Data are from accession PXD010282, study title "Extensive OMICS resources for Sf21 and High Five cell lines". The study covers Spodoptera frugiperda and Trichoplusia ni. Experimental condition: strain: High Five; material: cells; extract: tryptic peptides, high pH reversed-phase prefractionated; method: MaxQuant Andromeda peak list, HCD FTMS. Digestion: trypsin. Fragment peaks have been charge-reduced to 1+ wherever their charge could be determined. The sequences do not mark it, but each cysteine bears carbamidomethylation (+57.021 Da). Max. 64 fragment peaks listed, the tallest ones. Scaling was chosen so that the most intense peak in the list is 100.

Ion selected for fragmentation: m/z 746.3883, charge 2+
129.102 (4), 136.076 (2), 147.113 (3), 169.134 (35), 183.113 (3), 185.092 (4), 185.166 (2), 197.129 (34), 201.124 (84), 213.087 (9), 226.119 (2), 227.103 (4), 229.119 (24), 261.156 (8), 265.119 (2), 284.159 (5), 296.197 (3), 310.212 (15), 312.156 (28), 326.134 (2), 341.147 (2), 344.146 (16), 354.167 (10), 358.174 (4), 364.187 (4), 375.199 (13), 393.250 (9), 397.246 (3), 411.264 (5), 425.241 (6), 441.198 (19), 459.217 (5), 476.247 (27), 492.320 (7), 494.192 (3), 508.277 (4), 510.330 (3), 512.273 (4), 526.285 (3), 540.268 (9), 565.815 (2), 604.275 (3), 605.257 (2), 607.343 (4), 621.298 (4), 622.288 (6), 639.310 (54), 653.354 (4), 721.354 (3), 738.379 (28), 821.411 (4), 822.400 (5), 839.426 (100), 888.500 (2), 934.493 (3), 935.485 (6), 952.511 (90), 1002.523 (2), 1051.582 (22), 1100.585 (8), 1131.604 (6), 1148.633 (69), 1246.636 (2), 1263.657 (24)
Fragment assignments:
147.11 y_1 +K
261.16 y_2 +N
375.20 y_3 +N
476.25 y_4 +T
639.31 y_5 +Y
738.38 y_6 +V
839.43 y_7 +T
952.51 y_8 +I
1051.58 y_9 +V
1148.63 y_10 +P
1263.66 y_11 +D
229.12 b_2 +DI
344.15 b_3 +D
441.20 b_4 +P
540.27 b_5 +V
653.35 b_6 +I
129.10 y_1-H2O
358.17 y_3-NH3
459.22 y_4-NH3
621.30 y_5-H2O
622.29 y_5-NH3
721.35 y_6-NH3
821.41 y_7-H2O
822.40 y_7-NH3
934.49 y_8-H2O
935.49 y_8-NH3
1131.60 y_10-NH3
565.82 y_10-H2O(2+)
1246.64 y_11-NH3
326.13 b_3-H2O
201.12 a_2
512.27 a_5
169.13 PV-CO internal
185.09 DP-CO internal
197.13 PV internal
213.09 DP internal
265.12 YT internal
310.21 PVI internal
312.16 DPV internal
364.19 TVY internal
411.26 PVIT internal
425.24 IDPV internal
510.33 PVITV internal
136.08 imm. Y
Peptide matches:
- DIDPVITVYTNNK: 99%
Modifications: none
Molecular formula: C66H106N16O23
Measured neutral mass: 1490.762 Da